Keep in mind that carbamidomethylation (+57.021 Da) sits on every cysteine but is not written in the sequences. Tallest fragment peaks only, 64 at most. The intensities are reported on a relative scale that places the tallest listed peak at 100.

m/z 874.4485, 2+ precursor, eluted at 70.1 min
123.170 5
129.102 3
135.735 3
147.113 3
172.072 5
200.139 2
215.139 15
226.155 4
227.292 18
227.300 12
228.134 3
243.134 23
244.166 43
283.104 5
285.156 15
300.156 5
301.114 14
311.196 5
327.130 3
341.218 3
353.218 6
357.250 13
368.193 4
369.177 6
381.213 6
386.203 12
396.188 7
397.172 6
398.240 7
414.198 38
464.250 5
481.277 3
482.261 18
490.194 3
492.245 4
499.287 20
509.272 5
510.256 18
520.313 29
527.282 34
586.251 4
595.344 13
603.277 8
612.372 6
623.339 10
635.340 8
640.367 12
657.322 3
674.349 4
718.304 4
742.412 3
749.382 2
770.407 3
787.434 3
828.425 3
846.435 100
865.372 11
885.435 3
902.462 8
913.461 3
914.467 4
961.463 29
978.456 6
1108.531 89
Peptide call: IEGNLIFDPNN(deam)YLPK, probable, 95%
Modifications: deamidation on N11
Calculated mass: 1746.8829 Da
Precursor mass error: -0.2 ppm
Intensity explained: 80%
Species: Homo sapiens
Stretches of unproven order: I1-E2
What each peak is: y1-H2O (129.102) | y1 (147.113) | internal GN (172.072) | internal NL-CO (200.139) | a2 (215.139) | y2-H2O (226.155) | internal NL (228.134) | b2 (243.134) | y2 (244.166) | internal EGN-H2O (283.104) | internal GNL (285.156) | b3 (300.156) | internal EGN (301.114) | internal DPN (327.130) | internal NLI (341.218) | y3 (357.250) | a4 (386.203) | b4-H2O (396.188) | b4-NH3 (397.172) | internal GNLI (398.240) | b4 (414.198) | internal PNN(deam)Y (490.194) | a5 (499.287) | b5-H2O (509.272) | b5-NH3 (510.256) | y4 (520.313) | b5 (527.282) | internal PNN(deam)YL (603.277) | a6 (612.372) | b6-NH3 (623.339) | y5 (635.340) | b6 (640.367) | y6 (749.382) | b7-NH3 (770.407) | b7 (787.434) | y7 (846.435) | b8-NH3 (885.435) | b8 (902.462) | y8 (961.463) | y9 (1108.531)

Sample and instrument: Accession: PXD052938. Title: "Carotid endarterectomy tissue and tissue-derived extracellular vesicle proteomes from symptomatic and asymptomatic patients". The sample material stems from Homo sapiens. Cleavage enzyme: trypsin. The fragmentation method was HCD, and the measurements were made on Orbitrap Exploris 480.